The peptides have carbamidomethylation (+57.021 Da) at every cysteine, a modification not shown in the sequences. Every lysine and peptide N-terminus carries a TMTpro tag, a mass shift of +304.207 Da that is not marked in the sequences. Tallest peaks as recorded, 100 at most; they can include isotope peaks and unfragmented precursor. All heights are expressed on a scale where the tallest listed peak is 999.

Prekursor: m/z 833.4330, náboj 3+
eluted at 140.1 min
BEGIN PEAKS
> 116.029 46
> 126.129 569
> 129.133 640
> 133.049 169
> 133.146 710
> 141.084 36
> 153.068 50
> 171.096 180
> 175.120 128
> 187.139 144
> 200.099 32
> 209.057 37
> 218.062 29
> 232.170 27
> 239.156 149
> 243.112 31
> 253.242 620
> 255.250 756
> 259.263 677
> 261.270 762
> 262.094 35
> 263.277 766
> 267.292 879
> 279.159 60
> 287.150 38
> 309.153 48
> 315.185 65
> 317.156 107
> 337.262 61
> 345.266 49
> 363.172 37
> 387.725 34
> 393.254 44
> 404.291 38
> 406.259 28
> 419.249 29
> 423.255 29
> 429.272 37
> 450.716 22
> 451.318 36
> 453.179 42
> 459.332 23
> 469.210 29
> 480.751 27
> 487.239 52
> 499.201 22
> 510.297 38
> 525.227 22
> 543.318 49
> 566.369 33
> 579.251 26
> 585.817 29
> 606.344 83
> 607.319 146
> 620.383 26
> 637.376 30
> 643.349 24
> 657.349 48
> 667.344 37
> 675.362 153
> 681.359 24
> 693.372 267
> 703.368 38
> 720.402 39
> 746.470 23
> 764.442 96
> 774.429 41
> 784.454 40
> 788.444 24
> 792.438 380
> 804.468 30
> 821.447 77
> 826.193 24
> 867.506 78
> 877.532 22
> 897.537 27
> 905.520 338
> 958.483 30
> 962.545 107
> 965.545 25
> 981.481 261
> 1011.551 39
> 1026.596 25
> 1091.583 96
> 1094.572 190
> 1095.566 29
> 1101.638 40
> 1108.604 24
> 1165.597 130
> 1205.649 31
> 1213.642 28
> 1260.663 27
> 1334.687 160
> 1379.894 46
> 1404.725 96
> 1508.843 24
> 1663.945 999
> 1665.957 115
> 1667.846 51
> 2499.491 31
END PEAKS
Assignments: 133.146 = reporter ion; 129.133 = reporter ion; 126.129 = reporter ion; 792.438 = b5; 905.520 = b6; 693.372 = b4; 981.481 = y8; 1094.572 = y9; 675.362 = b4-18; 607.319 = y5; 1165.597 = y10; 175.120 = y1; 962.545 = b7; 1091.583 = b8; 1404.725 = b11; 764.442 = a5; 606.344 = b3; 821.447 = y7; 774.429 = b5-18; 720.402 = y6; 703.368 = y6-17; 1205.649 = b9; 1095.566 = y9 M+1; 406.259 = a1; 877.532 = a6
Candidate: EATSVLGENQALCTITSFPR (confident, 99%)
PTMs: only the fixed ones | Precursor error: -1.4 ppm | Bonds covered: 14 of 19 | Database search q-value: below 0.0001 | Stretches of unproven order: E1-T3, T16-P19

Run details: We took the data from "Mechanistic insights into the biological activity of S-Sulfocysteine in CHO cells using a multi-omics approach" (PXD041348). The sample was sourced from Cricetulus griseus. Conditions of this sample: run type: fraction series; strain: CHO-K1 GS; material: cells; extract: tryptic peptides, high pH reversed-phase fraction; fraction: fraction 3. The proteins had been digested by trypsin. Spectrometer: timsTOF Pro.